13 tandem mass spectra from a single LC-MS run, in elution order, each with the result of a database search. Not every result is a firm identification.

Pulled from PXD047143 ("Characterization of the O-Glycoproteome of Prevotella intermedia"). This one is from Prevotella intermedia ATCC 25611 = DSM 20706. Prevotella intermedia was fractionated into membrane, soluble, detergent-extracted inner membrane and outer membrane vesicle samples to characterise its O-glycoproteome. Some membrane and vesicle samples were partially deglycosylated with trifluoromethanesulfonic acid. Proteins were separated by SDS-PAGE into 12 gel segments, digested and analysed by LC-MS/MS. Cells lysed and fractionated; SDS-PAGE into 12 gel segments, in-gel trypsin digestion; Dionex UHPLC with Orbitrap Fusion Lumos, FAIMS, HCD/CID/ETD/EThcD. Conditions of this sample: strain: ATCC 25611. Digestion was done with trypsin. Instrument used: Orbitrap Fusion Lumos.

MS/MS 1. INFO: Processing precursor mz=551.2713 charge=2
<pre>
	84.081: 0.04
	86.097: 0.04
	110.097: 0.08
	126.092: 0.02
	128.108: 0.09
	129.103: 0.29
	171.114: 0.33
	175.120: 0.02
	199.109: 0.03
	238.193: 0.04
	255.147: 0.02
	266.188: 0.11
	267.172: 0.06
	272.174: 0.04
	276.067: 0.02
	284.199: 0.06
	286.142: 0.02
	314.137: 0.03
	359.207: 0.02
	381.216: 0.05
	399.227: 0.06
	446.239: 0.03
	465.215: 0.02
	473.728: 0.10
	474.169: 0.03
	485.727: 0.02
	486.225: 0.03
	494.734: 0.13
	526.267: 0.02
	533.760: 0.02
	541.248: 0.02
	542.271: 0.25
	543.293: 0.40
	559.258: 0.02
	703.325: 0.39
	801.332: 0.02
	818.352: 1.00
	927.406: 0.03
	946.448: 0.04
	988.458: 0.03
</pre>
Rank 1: [Acetyl]-LKDC[Carbamidomethyl]PSSPR
Probability correct: 85%
Close rivals: something else (15%)
Identified fragments: y7 818.35; y5 543.29; y6 703.33; precursor-H2O 2+ 542.27; b2-H2O 266.19; y8 2+ 473.73; a1 128.11; b2-NH3 267.17; b3 399.23; b2 284.20; b3-H2O 381.22; immonium K-NH3 84.08; y2 272.17; y8 946.45; immonium L/I 86.10; y4 446.24; y2-NH3 255.15; b4-H2O 541.25; y1 175.12; b4 559.26; int DC[Carbamidomethyl] 276.07; y8-NH3 2+ 465.22; y3 359.21; y5-NH3 526.27; y7-NH3 801.33

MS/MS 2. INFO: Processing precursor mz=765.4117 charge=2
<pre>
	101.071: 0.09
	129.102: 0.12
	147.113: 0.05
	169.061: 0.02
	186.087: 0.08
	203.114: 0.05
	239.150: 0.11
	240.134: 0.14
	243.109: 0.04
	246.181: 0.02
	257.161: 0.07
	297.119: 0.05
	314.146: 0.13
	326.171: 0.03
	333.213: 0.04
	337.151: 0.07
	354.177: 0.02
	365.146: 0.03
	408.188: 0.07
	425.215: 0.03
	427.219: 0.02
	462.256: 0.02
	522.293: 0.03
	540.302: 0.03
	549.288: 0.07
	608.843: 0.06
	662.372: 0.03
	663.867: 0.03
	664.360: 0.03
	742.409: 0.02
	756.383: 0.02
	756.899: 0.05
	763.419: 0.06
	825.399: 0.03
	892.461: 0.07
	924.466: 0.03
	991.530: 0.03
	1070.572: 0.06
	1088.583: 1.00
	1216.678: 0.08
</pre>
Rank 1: ANQKPVETISESVK
Probability correct: 99%
Identified fragments: y10 1088.58; b3 314.15; y1-H2O 129.10; immonium Q 101.07; b2 186.09; y11 1216.68; y5 549.29; int QK 257.16; y8 892.46; y11 2+ 608.84; y7 763.42; y10-H2O 1070.57; b3-NH3 297.12; y1 147.11; precursor-NH3 2+ 756.90; int NQ 243.11; y3 333.21; y9 991.53; y12-NH3 2+ 664.36; b4-NH3 425.22; y12-H2O 2+ 663.87; int PVE 326.17; y6 662.37; int PVETI 540.30; b2-NH3 169.06; int PVET 427.22; y4 462.26; y2 246.18

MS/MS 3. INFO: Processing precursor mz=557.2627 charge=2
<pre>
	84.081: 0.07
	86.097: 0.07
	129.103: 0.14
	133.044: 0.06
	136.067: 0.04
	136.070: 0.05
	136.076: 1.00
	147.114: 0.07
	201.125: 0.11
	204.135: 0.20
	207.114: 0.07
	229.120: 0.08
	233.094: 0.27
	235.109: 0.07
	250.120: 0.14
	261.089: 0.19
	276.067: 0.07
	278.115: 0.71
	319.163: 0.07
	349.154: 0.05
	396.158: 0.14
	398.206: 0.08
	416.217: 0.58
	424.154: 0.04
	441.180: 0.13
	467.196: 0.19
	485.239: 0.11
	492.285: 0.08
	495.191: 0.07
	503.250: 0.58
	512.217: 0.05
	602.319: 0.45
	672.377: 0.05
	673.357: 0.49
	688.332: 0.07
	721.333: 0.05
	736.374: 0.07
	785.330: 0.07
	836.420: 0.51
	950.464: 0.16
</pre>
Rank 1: YNYAVSPDGK
Probability correct: 99%
Identified fragments: immonium Y 136.08; b2 278.12; y5 503.25; y4 416.22; y8 836.42; y7 673.36; y6 602.32; y2 204.14; b2-NH3 261.09; y9 950.46; y1-H2O 129.10; a2 250.12; b3 441.18; y5-H2O 485.24; y4-H2O 398.21; immonium K-NH3 84.08; int YA-CO 207.11; b4-NH3 495.19; y1 147.11; y3 319.16; int YA 235.11; b4 512.22; int NYA 349.15; b3-NH3 424.15

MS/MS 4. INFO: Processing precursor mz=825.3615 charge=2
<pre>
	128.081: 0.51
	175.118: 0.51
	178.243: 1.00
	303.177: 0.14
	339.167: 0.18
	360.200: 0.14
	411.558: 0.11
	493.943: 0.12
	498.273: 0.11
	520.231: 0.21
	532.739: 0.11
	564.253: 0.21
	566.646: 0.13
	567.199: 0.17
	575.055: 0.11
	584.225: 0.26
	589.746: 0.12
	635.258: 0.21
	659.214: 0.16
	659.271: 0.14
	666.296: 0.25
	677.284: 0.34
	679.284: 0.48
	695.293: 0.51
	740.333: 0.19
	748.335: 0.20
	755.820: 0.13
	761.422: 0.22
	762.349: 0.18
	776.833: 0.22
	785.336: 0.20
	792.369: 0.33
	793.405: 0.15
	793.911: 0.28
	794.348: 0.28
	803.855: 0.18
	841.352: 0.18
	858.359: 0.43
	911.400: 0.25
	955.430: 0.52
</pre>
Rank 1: EQVADKYLDC[Carbamidomethyl]TQR and an aluminium ion in place of three protons (+23.958 Da), position not fixed by the fragments
Probability correct: 90%
Identified fragments: y7 955.43; y1 175.12; b6 695.29; y5 679.28; b7 858.36; b6-H2O 677.28; y6 792.37; y4 564.25; b5 567.20; y2 303.18

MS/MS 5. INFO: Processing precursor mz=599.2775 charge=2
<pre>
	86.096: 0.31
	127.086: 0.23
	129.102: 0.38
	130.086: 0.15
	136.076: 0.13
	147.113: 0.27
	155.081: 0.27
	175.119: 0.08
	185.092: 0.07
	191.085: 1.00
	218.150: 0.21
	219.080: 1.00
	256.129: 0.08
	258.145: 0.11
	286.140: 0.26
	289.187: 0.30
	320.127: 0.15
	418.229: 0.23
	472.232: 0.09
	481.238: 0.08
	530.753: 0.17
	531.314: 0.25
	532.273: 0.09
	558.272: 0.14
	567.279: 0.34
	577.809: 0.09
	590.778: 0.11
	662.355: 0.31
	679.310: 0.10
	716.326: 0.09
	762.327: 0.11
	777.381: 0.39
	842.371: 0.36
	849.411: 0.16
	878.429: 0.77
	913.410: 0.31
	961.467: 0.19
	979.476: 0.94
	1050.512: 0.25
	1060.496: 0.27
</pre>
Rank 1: unknown

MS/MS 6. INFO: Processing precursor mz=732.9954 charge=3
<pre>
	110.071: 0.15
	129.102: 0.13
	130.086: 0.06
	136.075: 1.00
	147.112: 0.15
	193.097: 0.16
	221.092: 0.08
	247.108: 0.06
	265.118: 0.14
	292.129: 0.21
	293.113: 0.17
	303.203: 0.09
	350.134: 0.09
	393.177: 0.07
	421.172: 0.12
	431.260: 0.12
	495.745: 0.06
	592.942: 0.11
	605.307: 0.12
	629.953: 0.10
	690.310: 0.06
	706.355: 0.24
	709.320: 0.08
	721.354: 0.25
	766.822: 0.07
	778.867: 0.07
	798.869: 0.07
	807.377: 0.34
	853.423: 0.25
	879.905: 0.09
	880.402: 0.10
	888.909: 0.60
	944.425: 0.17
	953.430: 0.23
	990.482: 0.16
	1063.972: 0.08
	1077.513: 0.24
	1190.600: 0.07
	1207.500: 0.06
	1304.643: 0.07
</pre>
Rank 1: AGYEYGDHNLSHFSM[Carbamidomethyl]GAGVK
Probability correct: 70%
Close rivals: something else (30%)
Identified fragments: immonium Y 136.08; y16 2+ 888.91; y15 2+ 807.38; y8 853.42; y13 2+ 721.35; y10 1077.51; y7 706.36; y17 2+ 953.43; b3 292.13; y17-H2O 2+ 944.43; int YE 293.11; y9 990.48; int GY-CO 193.10; immonium H 110.07; y1 147.11; int YE-CO 265.12; y1-H2O 129.10; b4 421.17; y5 431.26; y16-NH3 2+ 880.40; y3 303.20; int GYE 350.13; y16-H2O 2+ 879.91; int GY 221.09; y19 3+ 709.32; y12 1304.64; y15-NH3 2+ 798.87; y11 1190.60; a4 393.18; y14 2+ 778.87; y18 3+ 690.31; y1-NH3 130.09; y9 2+ 495.75; b11 1207.50

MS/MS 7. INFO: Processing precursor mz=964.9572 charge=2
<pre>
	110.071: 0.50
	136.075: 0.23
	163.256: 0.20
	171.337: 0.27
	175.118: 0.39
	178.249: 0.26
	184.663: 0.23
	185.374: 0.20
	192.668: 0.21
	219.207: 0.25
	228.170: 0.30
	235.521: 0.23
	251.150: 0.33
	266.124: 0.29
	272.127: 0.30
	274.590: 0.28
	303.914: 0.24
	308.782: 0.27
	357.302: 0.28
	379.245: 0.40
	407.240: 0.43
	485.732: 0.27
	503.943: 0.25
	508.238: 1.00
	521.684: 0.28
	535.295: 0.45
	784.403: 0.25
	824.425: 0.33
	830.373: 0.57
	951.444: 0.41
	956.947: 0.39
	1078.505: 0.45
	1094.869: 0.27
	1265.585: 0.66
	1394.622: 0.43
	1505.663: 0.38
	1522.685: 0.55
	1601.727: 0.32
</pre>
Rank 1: GVIHQEWQLSQN[Deamidated]AMMR
Probability correct: 85%
Close rivals: GVIHQEWQLSQ[Deamidated]NAMMR (5%)
These differ only in where the modification sits.
Identified fragments for the first candidate: y4 508.24; y10 1265.59; y13 2+ 830.37; y12 1522.69; immonium H 110.07; b5 535.30; b4 407.24; y11 1394.62; y8 951.44; a4 379.25; y1 175.12; y12-NH3 1505.66; int IH 251.15; int HQ 266.12

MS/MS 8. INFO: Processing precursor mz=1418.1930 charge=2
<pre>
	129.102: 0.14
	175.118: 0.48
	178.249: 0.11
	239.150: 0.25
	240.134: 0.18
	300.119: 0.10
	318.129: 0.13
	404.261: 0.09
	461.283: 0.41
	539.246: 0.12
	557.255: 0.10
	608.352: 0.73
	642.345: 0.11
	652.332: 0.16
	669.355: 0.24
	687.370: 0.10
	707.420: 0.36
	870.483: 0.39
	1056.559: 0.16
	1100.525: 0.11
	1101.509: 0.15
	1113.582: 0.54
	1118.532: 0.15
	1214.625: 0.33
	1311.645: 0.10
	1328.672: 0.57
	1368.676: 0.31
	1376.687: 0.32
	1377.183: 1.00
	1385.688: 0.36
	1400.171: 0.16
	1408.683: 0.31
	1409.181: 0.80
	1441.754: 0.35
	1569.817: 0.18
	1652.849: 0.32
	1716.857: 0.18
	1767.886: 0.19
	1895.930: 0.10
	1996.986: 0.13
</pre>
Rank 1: QKSETISTQDM[Oxidation]QLNTGWYVFGTKR via the M+1 peak
Probability correct: 99%
Identified fragments: precursor-NH3 2+ 1409.18; y5 608.35; y11 1328.67; y9 1113.58; y1 175.12; y4 461.28; y7 870.48; y6 707.42; precursor-CH4SO 2+ 1385.69; y12 1441.75; y10 1214.63; y14-CH4SO 1652.85; precursor-H2O 2+ 1408.68; b2-H2O 239.15; b6-H2O 669.36; y15-CH4SO 1767.89; y13 1569.82; b2-NH3 240.13; y14 1716.86; y8 1056.56; b10-NH3 1101.51; b10 1118.53; y17-CH4SO 1996.99; int SET 318.13; b10-H2O 1100.53; y11-NH3 1311.65; b5-NH3 557.26; int SET-H2O 300.12; y16-CH4SO 1895.93; b6 687.37; y3 404.26

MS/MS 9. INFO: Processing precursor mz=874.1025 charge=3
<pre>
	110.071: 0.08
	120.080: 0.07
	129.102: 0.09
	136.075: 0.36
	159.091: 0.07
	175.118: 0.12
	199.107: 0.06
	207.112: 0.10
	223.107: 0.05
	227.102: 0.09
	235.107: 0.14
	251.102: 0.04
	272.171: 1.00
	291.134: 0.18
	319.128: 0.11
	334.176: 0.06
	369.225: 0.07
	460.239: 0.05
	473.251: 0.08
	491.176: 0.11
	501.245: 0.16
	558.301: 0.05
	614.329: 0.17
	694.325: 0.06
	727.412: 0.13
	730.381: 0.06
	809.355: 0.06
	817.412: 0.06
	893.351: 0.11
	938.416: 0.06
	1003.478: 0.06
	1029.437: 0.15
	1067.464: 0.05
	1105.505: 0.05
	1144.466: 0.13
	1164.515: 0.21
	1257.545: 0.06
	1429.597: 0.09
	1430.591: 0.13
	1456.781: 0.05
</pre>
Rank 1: SLYHIIKPEIDFPEGTSE[Methyl]YDPR
Probability correct: 30%
Close rivals: SLYHIIKPEIDFPEGTSEYD[Methyl]PR (5%); something else (65%)
These differ only in where the modification sits.
Identified fragments for the first candidate: y2 272.17; immonium Y 136.08; y10 1164.52; b5 614.33; b4 501.25; b6 727.41; y1 175.12; int PE 227.10; a4 473.25; immonium H 110.07; immonium F 120.08; int PE-CO 199.11; y8 938.42; y9 1067.46; b12 1456.78

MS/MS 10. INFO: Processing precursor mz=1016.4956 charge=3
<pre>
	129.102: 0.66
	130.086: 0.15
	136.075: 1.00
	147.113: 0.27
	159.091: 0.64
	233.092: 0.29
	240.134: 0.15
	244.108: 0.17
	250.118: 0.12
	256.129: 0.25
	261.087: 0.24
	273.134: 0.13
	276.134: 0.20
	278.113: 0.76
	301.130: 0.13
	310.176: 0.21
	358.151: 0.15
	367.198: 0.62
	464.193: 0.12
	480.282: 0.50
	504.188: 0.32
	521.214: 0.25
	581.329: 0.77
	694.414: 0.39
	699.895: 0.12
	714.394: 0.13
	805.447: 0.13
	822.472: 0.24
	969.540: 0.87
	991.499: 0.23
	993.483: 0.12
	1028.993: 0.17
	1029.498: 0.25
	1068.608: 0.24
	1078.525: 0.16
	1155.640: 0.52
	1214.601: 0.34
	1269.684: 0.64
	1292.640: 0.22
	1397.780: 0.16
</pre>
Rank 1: YNWGVSK[Carbamidomethyl]VANDDDEKNSVFQITLGYK
Probability correct: 75%
Close rivals: something else (25%)
Identified fragments: immonium Y 136.08; y8 969.54; y5 581.33; b2 278.11; y1-H2O 129.10; y11 1269.68; immonium W 159.09; y3 367.20; y10 1155.64; y4 480.28; y6 694.41; y21 2+ 1214.60; b4-NH3 504.19; y1 147.11; y18 2+ 13C 1029.50; b4 521.21; y7 822.47; y9 1068.61; b2-NH3 261.09; b8 991.50; y23 2+ 1292.64; y2 310.18; int FQ 276.13; int WG 244.11; y18 2+ 1028.99; y12 1397.78; y19 2+ 1078.53; int NWG 358.15; y1-NH3 130.09; y7-NH3 805.45; int NW-CO 273.13; int NW 301.13; a2 250.12; y17 2+ 993.48; b3 464.19

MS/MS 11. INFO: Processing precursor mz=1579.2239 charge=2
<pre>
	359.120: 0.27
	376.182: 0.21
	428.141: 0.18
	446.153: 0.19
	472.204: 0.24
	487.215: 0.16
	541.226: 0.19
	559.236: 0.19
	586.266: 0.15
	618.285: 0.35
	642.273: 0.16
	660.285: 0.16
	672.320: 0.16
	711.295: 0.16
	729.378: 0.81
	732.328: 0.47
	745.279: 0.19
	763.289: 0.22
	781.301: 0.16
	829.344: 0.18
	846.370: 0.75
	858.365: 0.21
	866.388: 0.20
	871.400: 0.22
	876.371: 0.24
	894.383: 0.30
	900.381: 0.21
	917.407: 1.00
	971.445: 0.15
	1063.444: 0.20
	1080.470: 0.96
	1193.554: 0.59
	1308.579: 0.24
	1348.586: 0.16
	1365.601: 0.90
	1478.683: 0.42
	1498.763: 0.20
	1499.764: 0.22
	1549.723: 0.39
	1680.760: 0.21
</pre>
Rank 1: FSTSN[Deamidated]DQIISPASQMALGDIYANNNQNDK
Probability correct: 55%
Close rivals: FSTSNDQ[Deamidated]IISPASQMALGDIYANNNQNDK (35%)
These differ only in where the modification sits.
Identified fragments for the first candidate: y8 917.41; y9 1080.47; y12 1365.60; y7 846.37; y10 1193.55; y6 732.33; y13 1478.68; y14 1549.72; y5 618.29; b8 894.38; int N[Deamidated]DQ 359.12; y11 1308.58; b8-H2O 876.37; int N[Deamidated]DQI 472.20; b7-H2O 763.29; y3 376.18; y8-NH3 900.38; y15 1680.76; y9-NH3 1063.44; a8 866.39; int SN[Deamidated]DQ 446.15; y7-NH3 829.34; y12-NH3 1348.59; b7 781.30; y4-NH3 487.22; int PASQMA 586.27

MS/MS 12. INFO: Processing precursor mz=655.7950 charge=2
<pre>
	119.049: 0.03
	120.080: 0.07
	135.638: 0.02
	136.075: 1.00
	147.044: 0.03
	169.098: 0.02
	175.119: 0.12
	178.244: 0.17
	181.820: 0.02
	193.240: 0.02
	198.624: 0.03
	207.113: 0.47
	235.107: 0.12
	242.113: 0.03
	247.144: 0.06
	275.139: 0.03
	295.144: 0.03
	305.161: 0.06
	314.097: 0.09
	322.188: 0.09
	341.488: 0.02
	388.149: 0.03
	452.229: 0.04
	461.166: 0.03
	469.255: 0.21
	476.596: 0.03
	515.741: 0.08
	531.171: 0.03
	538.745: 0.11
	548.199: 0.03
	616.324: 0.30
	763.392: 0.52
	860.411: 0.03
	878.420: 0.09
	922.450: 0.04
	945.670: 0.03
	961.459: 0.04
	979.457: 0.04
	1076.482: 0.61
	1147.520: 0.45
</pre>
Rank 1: YAD[Dehydrated]TDFFFFR
Probability correct: 50%
Close rivals: YADT[Dehydrated]DFFFFR (35%); something else (15%)
These differ only in where the modification sits.
Identified fragments for the first candidate: immonium Y 136.08; y8 1076.48; y5 763.39; a2 207.11; y9 1147.52; y4 616.32; y3 469.26; b2 235.11; y1 175.12; y8 2+ 538.75; y6 878.42; y2 322.19; int D[Dehydrated]TD 314.10; immonium F 120.08; y2-NH3 305.16; y7-H2O 961.46; y3-NH3 452.23; y7 979.46; int FF 295.14; int D[Dehydrated]TDF 461.17; y6-H2O 860.41; b5 548.20

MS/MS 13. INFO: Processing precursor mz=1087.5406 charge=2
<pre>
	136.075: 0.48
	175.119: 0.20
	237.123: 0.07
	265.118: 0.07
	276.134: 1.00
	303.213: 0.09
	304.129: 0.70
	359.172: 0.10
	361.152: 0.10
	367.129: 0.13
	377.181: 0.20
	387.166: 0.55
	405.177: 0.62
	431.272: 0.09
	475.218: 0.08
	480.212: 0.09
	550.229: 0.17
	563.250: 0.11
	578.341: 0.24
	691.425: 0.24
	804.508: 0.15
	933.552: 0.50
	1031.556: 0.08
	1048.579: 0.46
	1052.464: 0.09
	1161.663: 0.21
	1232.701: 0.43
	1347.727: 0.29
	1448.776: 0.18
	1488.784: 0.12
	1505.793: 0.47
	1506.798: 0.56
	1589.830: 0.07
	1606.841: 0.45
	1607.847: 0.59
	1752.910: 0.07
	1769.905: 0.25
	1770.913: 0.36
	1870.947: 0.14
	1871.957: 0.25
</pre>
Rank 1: [Delta:H(2)C(2)]-NYTYTGTDAIDEIIFQKR
Probability correct: 45%
Close rivals: [Delta:H(2)C(2)]-NYTYTGTDAIDEILFQKR (45%)
The I/L forms fit the peaks equally well.
Identified fragments for the first candidate: a2 276.13; b2 304.13; b3 405.18; y14 13C 1607.85; y13 13C 1506.80; b3-H2O 387.17; y7 933.55; immonium Y 136.08; y13 1505.79; y8 1048.58; y14 1606.84; y10 1232.70; y15 13C 1770.91; y11 1347.73; y15 1769.91; y16 13C 1871.96; y4 578.34; y5 691.43; y9 1161.66; a3 377.18; y1 175.12; y12 1448.78; b4-H2O 550.23; y6 804.51; y16 1870.95; y2 303.21; y3 431.27; y8-NH3 1031.56; int YT 265.12; y14-NH3 1589.83; int YT-CO 237.12